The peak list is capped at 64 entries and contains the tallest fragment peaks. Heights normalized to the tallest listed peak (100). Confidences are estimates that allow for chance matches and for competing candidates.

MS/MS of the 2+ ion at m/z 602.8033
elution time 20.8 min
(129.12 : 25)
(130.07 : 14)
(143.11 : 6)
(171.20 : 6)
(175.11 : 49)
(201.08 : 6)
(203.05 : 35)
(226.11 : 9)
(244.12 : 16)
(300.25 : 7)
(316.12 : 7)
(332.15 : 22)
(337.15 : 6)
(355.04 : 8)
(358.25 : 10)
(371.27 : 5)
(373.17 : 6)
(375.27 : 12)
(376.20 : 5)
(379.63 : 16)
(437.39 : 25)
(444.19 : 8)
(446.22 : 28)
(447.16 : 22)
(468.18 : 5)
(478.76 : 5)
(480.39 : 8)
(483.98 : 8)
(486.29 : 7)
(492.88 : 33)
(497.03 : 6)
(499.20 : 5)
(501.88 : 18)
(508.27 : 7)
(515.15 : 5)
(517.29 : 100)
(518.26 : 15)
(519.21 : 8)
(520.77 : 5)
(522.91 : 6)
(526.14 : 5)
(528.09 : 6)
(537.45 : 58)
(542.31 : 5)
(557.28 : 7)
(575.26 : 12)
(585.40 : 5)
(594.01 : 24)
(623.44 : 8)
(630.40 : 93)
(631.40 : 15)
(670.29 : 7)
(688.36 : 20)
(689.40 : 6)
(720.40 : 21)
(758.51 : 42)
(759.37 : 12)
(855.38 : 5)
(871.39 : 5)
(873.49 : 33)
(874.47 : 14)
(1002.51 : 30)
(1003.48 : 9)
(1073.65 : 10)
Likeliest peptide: MAEDKIAAAER, probability 99%
Formula: C49H85N15O18S
Monoisotopic mass: 1203.5918 Da
Share of listed intensity explained: 72%
Bonds covered: 8 of 10
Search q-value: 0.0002
Observed mass: 1203.592 Da
Order not shown by the fragments: A9-R11
Peak assignments:
375.27,y(3)
446.22,y(4)
517.29,y(5)
630.40,y(6)
758.51,y(7)
873.49,y(8)
437.39,y(8)++
1002.51,y(9)
501.88,y(9)++
1073.65,y(10)
537.45,y(10)++
203.05,b(2)
332.15,b(3)
447.16,b(4)
575.26,b(5)
688.36,b(6)
358.25,y(3)-NH3
499.20,y(5)-H2O
855.38,y(8)-H2O
492.88,y(9)-H2O++
557.28,b(5)-H2O
670.29,b(6)-H2O
175.11,y(1) or a(2)
594.01,prec-H2O++
518.26,y(5) iso1
631.40,y(6) iso1
689.40,b(6) iso1
874.47,y(8) iso1
1003.48,y(9) iso1

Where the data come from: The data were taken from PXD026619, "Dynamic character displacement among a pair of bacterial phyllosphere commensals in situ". The study's record names Rhizobium sp. Leaf68 and Sphingomonas sp. Leaf257. The proteins underwent trypsin digestion. For these measurements the instrument was Orbitrap Fusion and fragmentation was done by HCD. Low-resolution MS/MS; allow 0.5 m/z on fragment masses.